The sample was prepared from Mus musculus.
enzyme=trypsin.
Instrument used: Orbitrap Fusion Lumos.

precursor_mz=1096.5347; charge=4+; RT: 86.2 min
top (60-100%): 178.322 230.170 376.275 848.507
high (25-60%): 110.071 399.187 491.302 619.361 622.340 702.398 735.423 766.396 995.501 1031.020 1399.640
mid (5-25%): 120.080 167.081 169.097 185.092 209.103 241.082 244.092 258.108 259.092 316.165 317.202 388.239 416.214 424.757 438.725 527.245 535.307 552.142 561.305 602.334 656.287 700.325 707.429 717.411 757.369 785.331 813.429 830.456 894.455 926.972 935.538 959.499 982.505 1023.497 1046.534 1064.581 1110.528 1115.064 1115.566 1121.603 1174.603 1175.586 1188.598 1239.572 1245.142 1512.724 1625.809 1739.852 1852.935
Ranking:
1. [TMT6plex]-SAFSIISEGC[Methylthio]EILNIHAPAFIPSVDQEESEQM[Oxidation]QDK[TMT6plex] (confidence 99%)
Formula: C184[13C]8H302N44[15N]2O64S3; Theoretical neutral mass: 4382.1162 Da; Precursor mass error: -1.5 ppm; Organism: Mus musculus; Observed mass: 4382.110 Da; Stretches of unproven order: C10-E11, P18-A19, P22-E27
Annotated peaks: y1+ 376.28, y2+ 491.30, y3+ 619.36, y4+ 766.40, y5+ 894.46, y6+ 1023.50, y7+ 1110.53, y8+ 1239.57, b1+ 317.20, b2+ 388.24, b3+ 535.31, b4+ 622.34, b5+ 735.42, b6+ 848.51, b7+ 935.54, b8+ 1064.58, b9+ 1121.60, b11+ 1399.64, b12+ 1512.72, b13+ 1625.81, b14+ 1739.85, b15+ 1852.94, b16++ 995.50, b17++ 1031.02, b19++ 1115.06, b20++ 1188.60, b21++ 1245.14, y3-NH3+ 602.33, y4-CH4SO+ 702.40, y5-CH4SO+ 830.46, y5-H2O++ 438.73, y6-CH4SO+ 959.50, y7-CH4SO+ 1046.53, b5-H2O+ 717.41, a5+ 707.43, internal PS-H2O 167.08, internal AP 169.10, internal PS 185.09, internal HA 209.10, internal EE-H2O 241.08, internal DQ 244.09, internal QE 258.11, internal EE 259.09, internal PAF 316.17, internal PSVD 399.19, internal PSVDQ 527.25, internal PSVDQE 656.29, imm H 110.07, imm F 120.08, cleaved tag 230.17, b19++ isotope 1115.57